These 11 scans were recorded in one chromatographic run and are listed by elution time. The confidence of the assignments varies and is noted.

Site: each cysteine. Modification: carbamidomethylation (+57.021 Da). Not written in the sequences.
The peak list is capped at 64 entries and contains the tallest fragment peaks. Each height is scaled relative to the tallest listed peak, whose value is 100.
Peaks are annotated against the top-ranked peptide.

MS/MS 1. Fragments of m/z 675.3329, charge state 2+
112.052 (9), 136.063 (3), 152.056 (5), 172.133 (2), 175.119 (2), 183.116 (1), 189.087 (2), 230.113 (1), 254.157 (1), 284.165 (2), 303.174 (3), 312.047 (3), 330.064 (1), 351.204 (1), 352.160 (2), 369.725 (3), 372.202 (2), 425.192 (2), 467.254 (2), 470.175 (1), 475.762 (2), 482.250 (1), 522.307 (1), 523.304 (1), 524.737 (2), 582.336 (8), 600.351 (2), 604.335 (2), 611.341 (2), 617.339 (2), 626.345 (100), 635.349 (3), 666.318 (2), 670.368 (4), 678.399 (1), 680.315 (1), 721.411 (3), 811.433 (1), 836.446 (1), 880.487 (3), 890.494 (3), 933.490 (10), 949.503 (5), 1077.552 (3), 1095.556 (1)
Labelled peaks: 175.119 y(1), 303.174 y(3), 470.175 y(4), 680.315 y(6), 189.087 b(2), 880.487 b(8), 372.202 y(4)-98, 582.336 y(6)-98, 369.725 y(7)-98(2+), 475.762 y(9)-98(2+), 284.165 b(3)-18, 949.503 b(9)-98, 1077.552 b(11)-98, 626.345 parent-98(2+), 666.318 parent-18(2+)
Leading candidate: TSLPDRPIS(+79.97)AGR
Est. probability: 0.95
Matched intensity: 64% | Precursor neutral mass: 1348.651 Da

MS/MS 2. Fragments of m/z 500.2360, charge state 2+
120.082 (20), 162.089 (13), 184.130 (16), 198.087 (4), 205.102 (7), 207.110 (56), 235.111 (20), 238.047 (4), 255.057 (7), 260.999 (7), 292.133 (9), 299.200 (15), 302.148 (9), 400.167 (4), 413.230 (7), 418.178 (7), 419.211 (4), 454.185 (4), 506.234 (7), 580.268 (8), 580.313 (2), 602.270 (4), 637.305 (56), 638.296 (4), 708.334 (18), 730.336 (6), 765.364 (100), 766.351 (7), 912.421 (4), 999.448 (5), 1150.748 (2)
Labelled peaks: no ion series assigned
Leading candidate: none found
Precursor neutral mass: 998.457 Da

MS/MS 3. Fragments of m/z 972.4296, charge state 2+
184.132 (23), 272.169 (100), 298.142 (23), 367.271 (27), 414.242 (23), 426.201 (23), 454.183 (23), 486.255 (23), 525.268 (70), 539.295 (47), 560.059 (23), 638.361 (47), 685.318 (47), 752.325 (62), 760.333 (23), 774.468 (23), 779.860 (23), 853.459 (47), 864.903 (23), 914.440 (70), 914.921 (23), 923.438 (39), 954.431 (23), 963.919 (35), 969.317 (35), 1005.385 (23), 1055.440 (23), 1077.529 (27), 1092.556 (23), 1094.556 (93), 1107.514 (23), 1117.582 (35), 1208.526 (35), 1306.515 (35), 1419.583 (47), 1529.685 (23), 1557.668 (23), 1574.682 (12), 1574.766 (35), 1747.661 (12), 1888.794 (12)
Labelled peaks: 272.169 y(2), 752.325 y(6), 1306.515 y(11), 1419.583 y(12), 525.268 b(5), 638.361 b(6), 1208.526 y(11)-98, 1094.556 b(11)-98, 1574.682 b(15)-98, 923.438 parent-98(2+), 963.919 parent-17(2+)
Leading candidate: VPEAQITNS(+79.97)ATPTTT(+79.97)PR
Est. probability: 0.40
Competing matches: VPEAQITNSAT(+79.97)PTTT(+79.97)PR (0.20); VPEAQIT(+79.97)NSATPTTT(+79.97)PR (0.15)
Precursor neutral mass: 1942.845 Da

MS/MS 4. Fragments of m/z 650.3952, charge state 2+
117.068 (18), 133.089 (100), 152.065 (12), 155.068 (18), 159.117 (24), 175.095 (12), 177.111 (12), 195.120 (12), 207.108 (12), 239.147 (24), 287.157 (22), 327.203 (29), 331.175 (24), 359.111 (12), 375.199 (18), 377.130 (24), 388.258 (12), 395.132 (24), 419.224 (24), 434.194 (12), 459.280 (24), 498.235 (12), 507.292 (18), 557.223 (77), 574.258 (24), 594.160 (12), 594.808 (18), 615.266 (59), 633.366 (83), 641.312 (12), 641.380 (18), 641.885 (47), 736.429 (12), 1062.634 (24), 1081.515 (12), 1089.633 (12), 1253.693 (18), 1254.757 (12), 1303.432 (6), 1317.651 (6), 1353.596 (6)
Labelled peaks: no ion series assigned
Leading candidate: not identified
Precursor neutral mass: 1298.776 Da

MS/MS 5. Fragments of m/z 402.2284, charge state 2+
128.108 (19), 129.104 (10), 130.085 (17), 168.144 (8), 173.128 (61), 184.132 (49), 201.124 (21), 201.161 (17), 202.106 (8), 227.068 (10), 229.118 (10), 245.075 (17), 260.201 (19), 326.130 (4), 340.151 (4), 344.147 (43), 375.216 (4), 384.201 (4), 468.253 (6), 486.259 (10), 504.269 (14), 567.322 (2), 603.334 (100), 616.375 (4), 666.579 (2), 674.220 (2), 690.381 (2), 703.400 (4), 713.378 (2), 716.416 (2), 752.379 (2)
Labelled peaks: 260.201 y(2), 375.216 y(3), 504.269 y(4), 603.334 y(5), 716.416 y(6), 201.124 b(2), 130.085 y(1)-17, 486.259 y(4)-18, 173.128 a(2), 227.068 internal ED-18, 229.118 internal VE, 245.075 internal ED, 344.147 internal VED
Leading candidate: SIVEDLK
Est. probability: 0.90
Matched intensity: 69% | Precursor neutral mass: 802.442 Da

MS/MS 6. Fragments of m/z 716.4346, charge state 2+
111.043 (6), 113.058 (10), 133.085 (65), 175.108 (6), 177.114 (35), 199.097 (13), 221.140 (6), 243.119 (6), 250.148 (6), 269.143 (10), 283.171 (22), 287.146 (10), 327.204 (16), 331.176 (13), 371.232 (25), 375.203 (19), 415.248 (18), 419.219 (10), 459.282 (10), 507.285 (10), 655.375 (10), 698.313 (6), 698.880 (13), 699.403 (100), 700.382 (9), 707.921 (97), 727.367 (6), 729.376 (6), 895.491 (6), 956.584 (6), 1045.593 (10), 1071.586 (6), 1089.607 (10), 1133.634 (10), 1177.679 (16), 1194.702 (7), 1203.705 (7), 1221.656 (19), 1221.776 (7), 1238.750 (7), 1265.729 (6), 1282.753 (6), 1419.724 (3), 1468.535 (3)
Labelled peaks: no ion series assigned
Leading candidate: not identified
Precursor neutral mass: 1430.855 Da

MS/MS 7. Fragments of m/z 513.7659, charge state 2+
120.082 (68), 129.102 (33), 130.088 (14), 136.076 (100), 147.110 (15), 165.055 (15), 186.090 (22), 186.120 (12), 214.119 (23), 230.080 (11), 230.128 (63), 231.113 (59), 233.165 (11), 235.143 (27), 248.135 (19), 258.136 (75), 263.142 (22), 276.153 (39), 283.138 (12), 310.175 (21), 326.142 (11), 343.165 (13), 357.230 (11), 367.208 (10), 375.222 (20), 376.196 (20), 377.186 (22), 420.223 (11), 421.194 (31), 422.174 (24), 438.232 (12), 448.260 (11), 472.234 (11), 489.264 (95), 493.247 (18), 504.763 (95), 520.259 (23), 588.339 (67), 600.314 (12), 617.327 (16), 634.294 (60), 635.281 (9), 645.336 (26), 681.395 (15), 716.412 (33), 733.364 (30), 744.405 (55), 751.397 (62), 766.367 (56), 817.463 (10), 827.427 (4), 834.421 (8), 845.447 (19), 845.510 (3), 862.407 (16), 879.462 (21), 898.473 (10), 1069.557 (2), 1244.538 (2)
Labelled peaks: 276.153 y(2), 375.222 y(3), 489.264 y(4), 588.339 y(5), 751.397 y(6), 376.196 y(6)(2+), 898.473 y(7), 129.102 y(1)-18, 130.088 y(1)-17, 472.234 y(4)-17, 421.194 b(3)-18, 422.174 b(3)-17, 520.259 b(4)-18, 634.294 b(5)-18, 635.281 b(5)-17, 733.364 b(6)-18, 862.407 b(7)-18, 248.135 a(2), 504.763 parent-18(2+), 214.119 internal VN, 120.082 imm. F, 136.076 imm. Y
Leading candidate: QFYVNVEK
Est. probability: 0.98
Matched intensity: 53% | Precursor neutral mass: 1025.517 Da

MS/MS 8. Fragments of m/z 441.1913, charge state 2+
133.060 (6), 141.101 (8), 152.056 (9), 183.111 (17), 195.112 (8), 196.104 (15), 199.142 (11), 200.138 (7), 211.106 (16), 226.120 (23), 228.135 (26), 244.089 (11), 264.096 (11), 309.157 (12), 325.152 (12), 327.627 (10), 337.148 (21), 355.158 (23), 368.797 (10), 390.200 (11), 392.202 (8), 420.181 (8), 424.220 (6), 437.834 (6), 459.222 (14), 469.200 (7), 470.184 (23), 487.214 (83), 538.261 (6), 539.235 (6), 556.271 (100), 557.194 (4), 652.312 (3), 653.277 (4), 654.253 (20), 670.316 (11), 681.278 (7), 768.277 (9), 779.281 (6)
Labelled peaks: 390.200 y(3), 557.194 y(4), 654.253 y(5), 327.627 y(5)(2+), 228.135 b(2), 459.222 y(4)-98, 556.271 y(5)-98, 211.106 b(2)-17, 200.138 a(2), 392.202 parent-98(2+)
Leading candidate: QVPS(+79.97)DQK
Est. probability: 0.55
Precursor neutral mass: 880.368 Da

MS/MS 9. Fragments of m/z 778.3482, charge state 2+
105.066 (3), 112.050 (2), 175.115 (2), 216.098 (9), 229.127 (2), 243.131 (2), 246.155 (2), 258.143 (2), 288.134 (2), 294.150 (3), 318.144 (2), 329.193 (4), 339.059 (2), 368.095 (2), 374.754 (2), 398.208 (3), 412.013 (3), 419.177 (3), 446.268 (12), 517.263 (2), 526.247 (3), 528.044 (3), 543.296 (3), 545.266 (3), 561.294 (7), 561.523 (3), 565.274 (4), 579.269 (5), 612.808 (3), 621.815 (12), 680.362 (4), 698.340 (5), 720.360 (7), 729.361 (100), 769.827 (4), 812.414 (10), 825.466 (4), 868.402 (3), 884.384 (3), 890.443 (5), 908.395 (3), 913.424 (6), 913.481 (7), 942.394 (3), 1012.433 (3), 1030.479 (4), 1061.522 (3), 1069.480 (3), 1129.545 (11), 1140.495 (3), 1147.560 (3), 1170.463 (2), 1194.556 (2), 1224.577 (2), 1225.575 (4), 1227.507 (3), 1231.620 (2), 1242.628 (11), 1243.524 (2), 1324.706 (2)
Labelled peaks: 246.155 y(2), 446.268 y(4), 561.294 y(5), 812.414 y(7), 1140.495 y(9), 1227.507 y(10), 216.098 b(2), 229.127 y(2)-17, 543.296 y(5)-18, 1129.545 y(10)-98, 565.274 y(10)-98(2+), 1242.628 y(11)-98, 621.815 y(11)-98(2+), 398.208 b(4)-18, 545.266 b(5)-18, 1012.433 b(9)-98, 729.361 parent-98(2+), 769.827 parent-17(2+)
Leading candidate: SQLSFT(+79.97)NHDSLAR
Est. probability: 0.50
Competing matches: SQLS(+79.97)FTNHDSLAR (0.50)
Precursor neutral mass: 1554.682 Da

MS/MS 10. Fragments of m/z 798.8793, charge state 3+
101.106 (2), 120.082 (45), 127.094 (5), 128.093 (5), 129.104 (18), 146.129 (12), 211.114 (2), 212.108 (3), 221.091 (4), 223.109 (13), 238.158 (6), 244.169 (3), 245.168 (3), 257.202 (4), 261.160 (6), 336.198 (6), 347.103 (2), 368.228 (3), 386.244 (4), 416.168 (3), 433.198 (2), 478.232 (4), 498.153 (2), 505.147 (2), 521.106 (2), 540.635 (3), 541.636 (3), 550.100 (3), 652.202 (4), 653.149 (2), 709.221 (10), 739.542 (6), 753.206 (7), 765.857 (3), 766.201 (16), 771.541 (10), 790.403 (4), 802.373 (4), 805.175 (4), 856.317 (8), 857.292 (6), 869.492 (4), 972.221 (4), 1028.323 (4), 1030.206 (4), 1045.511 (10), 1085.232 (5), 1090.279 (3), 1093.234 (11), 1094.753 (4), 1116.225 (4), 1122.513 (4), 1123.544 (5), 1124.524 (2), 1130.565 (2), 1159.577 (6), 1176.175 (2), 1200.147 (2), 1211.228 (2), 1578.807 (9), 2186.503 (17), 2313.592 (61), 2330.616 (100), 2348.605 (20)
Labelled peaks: no ion series assigned
Leading candidate: no reliable match
Precursor neutral mass: 2393.616 Da

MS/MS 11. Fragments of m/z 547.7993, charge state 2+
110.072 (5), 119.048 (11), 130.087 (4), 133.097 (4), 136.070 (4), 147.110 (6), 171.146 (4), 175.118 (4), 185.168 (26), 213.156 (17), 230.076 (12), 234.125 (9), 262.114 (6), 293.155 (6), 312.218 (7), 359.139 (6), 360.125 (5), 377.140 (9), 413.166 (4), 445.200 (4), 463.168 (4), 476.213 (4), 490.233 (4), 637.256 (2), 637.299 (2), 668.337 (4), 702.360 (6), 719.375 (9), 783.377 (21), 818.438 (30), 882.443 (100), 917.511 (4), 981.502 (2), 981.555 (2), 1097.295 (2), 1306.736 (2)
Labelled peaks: 147.110 y(1), 668.337 y(5), 783.377 y(6), 882.443 y(7), 981.502 y(8), 213.156 b(2), 130.087 y(1)-17, 818.438 y(7)-64, 185.168 a(2), 230.076 internal DN, 262.114 internal NF, 377.140 internal DNF, 476.213 internal VDNF
Leading candidate: LVVDNFLM(+15.99)K
Est. probability: 0.85
Matched intensity: 68% | Precursor neutral mass: 1093.584 Da

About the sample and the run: The specimen is from Arabidopsis thaliana. Phosphopeptide-enriched protein digests from Arabidopsis plants analysed by LC-MS/MS on a TripleTOF 5600. The protease here was trypsin. The instrument used was TripleTOF 5600.